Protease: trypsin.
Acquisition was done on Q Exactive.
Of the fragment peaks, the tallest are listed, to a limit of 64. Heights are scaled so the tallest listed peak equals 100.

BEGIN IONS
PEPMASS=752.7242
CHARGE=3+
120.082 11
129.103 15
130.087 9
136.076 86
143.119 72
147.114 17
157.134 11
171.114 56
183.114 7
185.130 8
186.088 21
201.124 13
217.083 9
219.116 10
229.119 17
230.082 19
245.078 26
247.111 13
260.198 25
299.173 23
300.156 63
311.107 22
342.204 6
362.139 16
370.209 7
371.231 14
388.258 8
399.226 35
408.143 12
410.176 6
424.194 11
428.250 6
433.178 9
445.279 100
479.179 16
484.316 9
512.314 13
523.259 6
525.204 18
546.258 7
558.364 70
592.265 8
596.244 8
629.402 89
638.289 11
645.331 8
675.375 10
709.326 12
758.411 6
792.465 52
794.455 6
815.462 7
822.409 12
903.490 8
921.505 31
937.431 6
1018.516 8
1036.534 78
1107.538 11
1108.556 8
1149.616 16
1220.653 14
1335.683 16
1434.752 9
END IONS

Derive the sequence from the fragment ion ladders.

The precursor at m/z 752.7242 with charge 3+ has a neutral mass of 2255.151 Da.

y ions, from the C-terminus, starting at water plus a proton (19.018):
y1 147.114: +128.096 = K
y2 260.198: +113.084 = L/I
y3 388.258: +128.060 = Q
y4 445.279: +57.021 = G
y5 558.364: +113.085 = L/I
y6 629.402: +71.038 = A
y7 792.465: +163.063 = Y
y8 921.505: +129.040 = E
y9 1036.534: +115.029 = D
y10 1149.616: +113.082 = L/I
y11 1220.653: +71.037 = A
y12 1335.683: +115.030 = D
y13 1434.752: +99.069 = V
From the final y ion to the whole peptide (MH+): 821.41 = an unresolved gap

Reading from the N-terminal end, the b series starts at a proton (1.007):
b2 171.114: +170.107 = a mass that would fit A + V, or G + L/I
b3 300.156: +129.042 = E
b4 399.226: +99.070 = V
b5 512.314: +113.088 = L/I
b6 675.375: +163.061 = Y
b7 822.409: +147.034 = M(+15.99)
b? 1107.538: +285.129 = a mass that would fit E + R, or V + W

Combined: [gap 170.107]EVLYM(+15.99)VDALDEYALGQLK. These steps give only the mass of each gap. L stands for leucine or isoleucine, which have the same mass.

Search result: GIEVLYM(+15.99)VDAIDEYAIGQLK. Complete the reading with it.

GI accounts for the 170.107 gap (calc. 170.106).
Calculated mass 2255.140 Da; observed 2255.151 Da.

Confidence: 99%
Fragment ions:
129.10,y1-H2O
130.09,y1-NH3
136.08,Imm-Y
143.12,a2
147.11,y1
157.13,int AI-CO
171.11,b2
185.13,int AI
186.09,int GQ
201.12,int EV-CO
217.08,int DE-CO
219.12,int M(+15.99)V-CO
229.12,int EV
245.08,int DE
247.11,int M(+15.99)V
260.20,y2
299.17,int IGQ
300.16,b3
311.11,int YM(+15.99)
342.20,int IEV
362.14,int M(+15.99)VD
370.21,int AIGQ
371.23,y3-NH3
388.26,y3
399.23,b4
408.14,int DEY
410.18,int YM(+15.99)V
424.19,int LYM(+15.99)
428.25,y4-NH3
433.18,int M(+15.99)VDA
445.28,y4
479.18,int DEYA
484.32,a5
512.31,b5
523.26,int VLYM(+15.99)
525.20,int YM(+15.99)VD
558.36,y5
629.40,y6
675.38,b6
758.41,b7-CH4SO
792.47,y7
822.41,b7
903.49,y8-H2O
921.51,y8
1018.52,y9-H2O
1036.53,y9
1107.54,b10
1149.62,y10
1220.65,y11
1335.68,y12
1434.75,y13